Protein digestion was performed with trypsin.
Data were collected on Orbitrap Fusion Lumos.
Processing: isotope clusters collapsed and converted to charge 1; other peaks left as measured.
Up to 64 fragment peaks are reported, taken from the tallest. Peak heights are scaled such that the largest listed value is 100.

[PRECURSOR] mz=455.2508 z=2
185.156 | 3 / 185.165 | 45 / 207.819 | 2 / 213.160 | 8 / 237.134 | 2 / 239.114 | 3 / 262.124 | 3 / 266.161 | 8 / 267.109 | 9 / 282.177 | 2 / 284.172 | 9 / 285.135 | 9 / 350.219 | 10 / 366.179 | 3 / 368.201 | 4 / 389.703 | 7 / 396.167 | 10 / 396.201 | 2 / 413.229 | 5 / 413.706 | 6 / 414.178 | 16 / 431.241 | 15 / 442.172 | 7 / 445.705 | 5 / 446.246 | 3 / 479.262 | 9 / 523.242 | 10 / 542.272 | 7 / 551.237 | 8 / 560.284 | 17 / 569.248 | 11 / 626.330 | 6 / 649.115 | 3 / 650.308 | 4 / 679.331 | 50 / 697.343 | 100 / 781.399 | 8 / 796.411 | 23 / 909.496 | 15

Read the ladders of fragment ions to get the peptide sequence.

With m/z 455.2508 and charge 2+, the precursor has a neutral mass of 908.487 Da.

y ions: C-terminus first, starting mass water plus a proton (19.018):
y2 284.172: +265.154 = a gap that could be H + K
y3 431.241: +147.069 = F
y4 560.284: +129.043 = E
y5 697.343: +137.059 = H
y6 796.411: +99.068 = V
Last y -> MH+ (whole peptide): 113.08 = L/I

For the b series, read from the N-terminus and start from a proton (1.007):
b2 213.160: +212.153 = a gap that could be L/I + V
b3 350.219: +137.059 = H
b4 479.262: +129.043 = E
b5 626.330: +147.068 = F
Whole peptide (MH+, less water) minus the last b ion: 265.15 = a gap that could be H + K

These steps get as far as LVHEF[265.154], leaving the gaps open. Mass does not tell L from I, so L stands for either.

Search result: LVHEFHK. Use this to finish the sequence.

- HK: calculated 265.154, observed 265.154
Peptide mass: 908.487 Da (calculated).

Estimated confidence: 99%
Peak assignments: 284.172 is y2, 431.241 is y3, 560.284 is y4, 697.343 is y5, 796.411 is y6, 213.160 is b2, 350.219 is b3, 479.262 is b4, 626.330 is b5, 266.161 is y2-H2O, 413.229 is y3-H2O, 542.272 is y4-H2O, 679.331 is y5-H2O, 389.703 is y6-H2O(2+), 185.165 is a2, 446.246 is parent-H2O(2+), 909.496 is parent, 237.134 is VH internal, 239.114 is HE-CO internal, 267.109 is HE internal, 285.135 is FH internal, 366.179 is VHE internal, 396.167 is HEF-H2O internal, 414.178 is HEF internal, 551.237 is HEFH internal